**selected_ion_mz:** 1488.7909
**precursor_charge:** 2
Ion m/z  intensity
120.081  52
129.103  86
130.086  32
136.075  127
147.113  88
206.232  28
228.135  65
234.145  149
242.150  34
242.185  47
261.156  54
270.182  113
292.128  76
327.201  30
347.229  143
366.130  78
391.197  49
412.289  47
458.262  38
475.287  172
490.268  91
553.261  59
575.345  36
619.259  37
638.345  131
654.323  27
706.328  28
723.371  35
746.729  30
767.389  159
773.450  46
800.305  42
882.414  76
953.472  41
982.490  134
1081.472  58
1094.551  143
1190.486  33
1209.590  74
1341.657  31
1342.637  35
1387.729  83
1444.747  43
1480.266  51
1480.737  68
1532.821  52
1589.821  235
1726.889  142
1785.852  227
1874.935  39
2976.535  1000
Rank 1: VGILGYGLSGSVFHGPLLDVLDEYQISK
Est. probability: 90%
Calculated mass: 2975.5644 Da; Mass error: +0.9 ppm; Cleavages seen: 14 of 27; Species: Bacillus subtilis; Neutral mass: 2975.567 Da
Peak labels: 120.08 Imm-F; 129.10 a2; 130.09 y1-NH3; 136.08 Imm-Y; 147.11 y1; 234.15 y2; 242.15 internal-QI; 242.19 a3; 270.18 b3; 292.13 internal-YQ; 347.23 y3; 391.20 internal-LGYG; 458.26 y4-NH3; 475.29 y4; 638.35 y5; 767.39 y6; 773.45 b8; 882.41 y7; 1094.55 y9; 1209.59 y10; 1387.73 b14; 1444.75 b15; 1480.27 precursor-NH3 2+; 1532.82 y13; 1589.82 y14; 1726.89 y15; 2976.54 precursor

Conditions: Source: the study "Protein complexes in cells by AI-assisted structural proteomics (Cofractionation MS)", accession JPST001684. Sample source (organism): Bacillus subtilis subsp. subtilis str. 168. Experimental condition: strain: 168. The protein sample was treated with trypsin for digestion. Instrument | Q Exactive.